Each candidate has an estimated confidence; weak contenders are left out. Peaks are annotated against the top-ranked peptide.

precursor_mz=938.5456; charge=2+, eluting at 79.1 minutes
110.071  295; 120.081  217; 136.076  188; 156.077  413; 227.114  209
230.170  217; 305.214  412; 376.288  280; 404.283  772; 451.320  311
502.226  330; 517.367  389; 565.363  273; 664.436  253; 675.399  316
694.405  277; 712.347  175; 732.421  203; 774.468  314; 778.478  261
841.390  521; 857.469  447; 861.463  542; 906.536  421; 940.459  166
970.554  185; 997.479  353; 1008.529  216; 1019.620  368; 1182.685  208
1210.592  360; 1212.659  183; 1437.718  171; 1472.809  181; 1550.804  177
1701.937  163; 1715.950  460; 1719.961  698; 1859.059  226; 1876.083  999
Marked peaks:
  451.320 y(1) +K(+304.21)
  565.363 y(2) +N
  694.405 y(3) +E
  857.469 y(4) +Y
  970.554 y(5) +L
  1212.659 y(7) +NQ
  1472.809 y(9) +LF
  404.283 b(1) +(+304.21)-V
  517.367 b(2) +L
  664.436 b(3) +F
  778.478 b(4) +N
  906.536 b(5) +Q
  1019.620 b(6) +L
  1182.685 b(7) +Y
  376.288 a(1)
  1876.083 precursor
  120.081 F immonium
  136.076 Y immonium
  305.214 whole tag
Best hit: (+304.21)-VLFNQLYENK(+304.21)
Confidence in the match: high, 99%
Modified residues: a TMTpro tag on the N-terminus and a TMTpro tag on K10; Calculated mass: 1875.0751 Da; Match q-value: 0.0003; Observed mass: 1875.077 Da

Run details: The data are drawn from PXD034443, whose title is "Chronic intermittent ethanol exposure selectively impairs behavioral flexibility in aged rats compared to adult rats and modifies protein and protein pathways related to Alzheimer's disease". Organism(s): Rattus norvegicus. Sample details: material: hippocampus; time: aged (70 weeks old at start); tmt mix: ethanol gavage and water gavage rats; fraction: 18. Digestion of the proteins employed trypsin. Instrument for these spectra: Q Exactive HF.